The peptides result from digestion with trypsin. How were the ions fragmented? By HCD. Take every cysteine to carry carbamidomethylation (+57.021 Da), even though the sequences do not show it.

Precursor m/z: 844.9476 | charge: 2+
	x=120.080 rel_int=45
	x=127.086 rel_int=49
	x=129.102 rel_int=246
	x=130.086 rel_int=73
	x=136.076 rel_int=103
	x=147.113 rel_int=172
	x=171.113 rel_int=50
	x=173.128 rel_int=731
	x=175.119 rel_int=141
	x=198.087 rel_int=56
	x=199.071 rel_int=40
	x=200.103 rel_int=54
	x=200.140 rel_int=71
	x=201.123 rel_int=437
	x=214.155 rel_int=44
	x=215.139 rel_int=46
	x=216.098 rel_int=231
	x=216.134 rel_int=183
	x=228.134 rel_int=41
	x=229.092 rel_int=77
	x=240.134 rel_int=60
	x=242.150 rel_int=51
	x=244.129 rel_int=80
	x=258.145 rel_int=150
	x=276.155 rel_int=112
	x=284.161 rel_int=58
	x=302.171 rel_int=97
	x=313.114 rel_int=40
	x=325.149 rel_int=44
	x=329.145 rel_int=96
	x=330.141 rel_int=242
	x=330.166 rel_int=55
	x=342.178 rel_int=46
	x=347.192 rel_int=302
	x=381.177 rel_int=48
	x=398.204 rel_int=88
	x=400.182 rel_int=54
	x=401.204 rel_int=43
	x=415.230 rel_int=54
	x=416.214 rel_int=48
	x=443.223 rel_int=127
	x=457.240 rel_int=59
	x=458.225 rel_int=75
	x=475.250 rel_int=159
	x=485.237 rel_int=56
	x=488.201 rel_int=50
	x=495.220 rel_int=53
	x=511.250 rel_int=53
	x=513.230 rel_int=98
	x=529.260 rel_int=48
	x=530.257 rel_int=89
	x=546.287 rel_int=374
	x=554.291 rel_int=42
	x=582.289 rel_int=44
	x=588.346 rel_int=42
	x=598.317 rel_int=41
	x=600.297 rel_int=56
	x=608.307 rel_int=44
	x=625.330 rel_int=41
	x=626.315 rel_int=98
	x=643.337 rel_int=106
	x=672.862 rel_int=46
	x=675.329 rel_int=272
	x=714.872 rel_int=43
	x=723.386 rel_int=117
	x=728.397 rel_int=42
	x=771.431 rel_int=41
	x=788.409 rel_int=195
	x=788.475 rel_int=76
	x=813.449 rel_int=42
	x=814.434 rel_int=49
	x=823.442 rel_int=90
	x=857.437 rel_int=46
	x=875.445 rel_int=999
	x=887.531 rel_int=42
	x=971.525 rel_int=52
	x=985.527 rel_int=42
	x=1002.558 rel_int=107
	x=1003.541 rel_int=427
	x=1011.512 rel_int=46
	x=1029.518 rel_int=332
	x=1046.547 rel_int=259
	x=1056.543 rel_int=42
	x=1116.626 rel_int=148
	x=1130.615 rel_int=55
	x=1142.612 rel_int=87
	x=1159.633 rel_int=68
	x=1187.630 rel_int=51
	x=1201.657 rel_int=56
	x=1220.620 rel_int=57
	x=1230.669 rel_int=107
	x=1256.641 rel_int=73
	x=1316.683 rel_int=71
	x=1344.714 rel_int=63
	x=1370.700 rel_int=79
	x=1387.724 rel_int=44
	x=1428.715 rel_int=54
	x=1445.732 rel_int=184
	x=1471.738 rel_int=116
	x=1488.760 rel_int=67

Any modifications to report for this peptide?
Yes. Modification(s): carbamylation on K7.

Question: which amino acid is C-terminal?
Lysine (K)

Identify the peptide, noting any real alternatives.
TVTNNLK(carb)SLEAQAEK
Assignment confidence: firm, 99%

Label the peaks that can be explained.
875.445 y8, 173.128 a2, 201.123 b2, 546.287 y5, 1029.518 y9-NH3, 347.192 y3, 675.329 y6, 1046.547 y9, 129.102 y1-H2O, 330.141 int(TNN), 216.098 int(TN), 788.409 y7, 147.113 y1, 475.250 y4, 258.145 y2-H2O, 443.223 int(TNNL), 1471.738 y13-NH3, 276.155 y2, 643.337 b6, 513.230 b5-NH3, 626.315 b6-NH3, 302.171 b3, 329.145 int(EAQ), 530.257 b5, 398.204 b4-H2O, 1142.612 y10-NH3, 1370.700 y12-NH3, 229.092 int(NN), 458.225 y4-NH3, 1256.641 y11-NH3, 130.086 y1-NH3, 200.140 int(NL-CO), 1159.633 y10, 1488.760 y13, 457.240 y4-H2O, 284.161 b3-H2O, 198.087 int(TN-H2O), 330.166 y3-NH3, 200.103 int(AQ), 400.182 int(EAQA), 814.434 b7, 416.214 b4, 529.260 y5-NH3, 342.178 int(NNL), 857.437 y8-H2O, 1387.724 y12, 401.204 int(SLEA), 228.134 int(NL), 625.330 b6-H2O

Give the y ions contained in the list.
y1, y2, y3, y4, y5, y6, y7, y8, y9, y10, y12 and y13.

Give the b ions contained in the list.
b2, b3, b4, b5, b6 and b7.

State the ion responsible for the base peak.
The ion y8 accounts for m/z 875.445: the last 8 residues (SLEAQAEK), charge 1+.